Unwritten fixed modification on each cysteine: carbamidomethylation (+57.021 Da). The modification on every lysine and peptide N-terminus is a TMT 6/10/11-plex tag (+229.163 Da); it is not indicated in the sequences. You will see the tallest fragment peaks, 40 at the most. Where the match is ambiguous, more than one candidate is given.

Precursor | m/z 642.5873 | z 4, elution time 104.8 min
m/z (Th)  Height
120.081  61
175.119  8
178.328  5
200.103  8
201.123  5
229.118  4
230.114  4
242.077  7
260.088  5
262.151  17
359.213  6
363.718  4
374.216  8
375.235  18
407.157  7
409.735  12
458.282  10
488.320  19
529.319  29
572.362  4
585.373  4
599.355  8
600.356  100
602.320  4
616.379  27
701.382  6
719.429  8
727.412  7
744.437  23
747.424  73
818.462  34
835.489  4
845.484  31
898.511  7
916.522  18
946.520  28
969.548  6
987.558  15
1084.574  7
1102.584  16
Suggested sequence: EVAAFAQFGSDLDAATQQLLSR, probability 0.99
Elemental formula: C110[13C]4H180N29[15N]O37 | Monoisotopic mass: 2566.3230 Da | Error: -1.1 ppm | Backbone bonds with an ion: 17 of 21 | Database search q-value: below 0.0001 | Source protein: ATP synthase F(1) complex subunit alpha, mitochondrial (ATP5F1A, P25705) | Residues: 442-463 | Neutral mass: 2566.320 Da | Residues whose order the peaks leave open: F8-L12
Fragment matches:
175.119 y1
262.151 y2
375.235 y3
488.320 y4
616.379 y5
744.437 y6
845.484 y7
916.522 y8
987.558 y9
1102.584 y10
359.213 b1
458.282 b2
529.319 b3
600.356 b4
747.424 b5
818.462 b6
946.520 b7
599.355 y5-17
727.412 y6-17
363.718 y6-18^2+
898.511 y8-18
969.548 y9-18
1084.574 y10-18
572.362 a4
719.429 a5
200.103 int(AQ)
201.123 int(LS)
229.118 int(DL)
230.114 int(TQ)
242.077 int(GSD-18)
260.088 int(GSD)
407.157 int(FGSD)
120.081 imm. F

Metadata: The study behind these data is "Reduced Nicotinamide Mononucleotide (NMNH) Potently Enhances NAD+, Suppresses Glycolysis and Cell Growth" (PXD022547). Species sampled: Homo sapiens. Recorded for this sample: material: cultured cells. Enzyme: trypsin. Fragment spectra were generated by HCD and measured on Orbitrap Fusion Lumos.